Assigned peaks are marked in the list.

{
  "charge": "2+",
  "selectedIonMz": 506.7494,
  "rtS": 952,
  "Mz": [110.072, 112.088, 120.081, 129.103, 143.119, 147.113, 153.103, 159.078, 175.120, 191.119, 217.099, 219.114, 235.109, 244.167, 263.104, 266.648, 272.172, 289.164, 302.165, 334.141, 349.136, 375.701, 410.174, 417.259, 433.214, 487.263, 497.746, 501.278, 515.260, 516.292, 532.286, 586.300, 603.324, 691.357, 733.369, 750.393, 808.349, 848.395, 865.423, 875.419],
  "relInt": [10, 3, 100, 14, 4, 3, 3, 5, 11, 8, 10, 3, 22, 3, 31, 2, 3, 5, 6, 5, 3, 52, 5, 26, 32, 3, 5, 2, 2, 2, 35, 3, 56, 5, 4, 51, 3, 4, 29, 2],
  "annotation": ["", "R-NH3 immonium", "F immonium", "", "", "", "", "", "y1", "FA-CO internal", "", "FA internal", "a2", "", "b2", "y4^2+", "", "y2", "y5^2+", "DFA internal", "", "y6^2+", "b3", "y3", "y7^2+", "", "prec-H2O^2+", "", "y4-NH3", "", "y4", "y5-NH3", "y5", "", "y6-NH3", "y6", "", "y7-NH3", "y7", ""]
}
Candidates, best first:
#1 FDFADKNR 0.99
Chemical formula: C45H65N13O14
Theoretical neutral mass: 1011.4774 Da
Error: +6.8 ppm
Matched intensity: 87%
Bond coverage: 7 of 7
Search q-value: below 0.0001
From protein: Cytochrome C (C3Y92_05095, A0A4P6HHP7)
Position in protein: 148-155

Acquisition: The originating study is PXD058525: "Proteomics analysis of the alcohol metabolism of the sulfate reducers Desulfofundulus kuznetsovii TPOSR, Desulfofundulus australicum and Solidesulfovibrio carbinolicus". Conditions of this sample: material: cells; genotype: wild type; treatment: electron donor: methanol; dose: 20 mM; medium: sulfate basal medium with cobalt and vitamin B12; time: mid-exponential phase. The protein sample was treated with trypsin for digestion. The peptide ions were fragmented by HCD; the mass spectrometer was Orbitrap Exploris 480.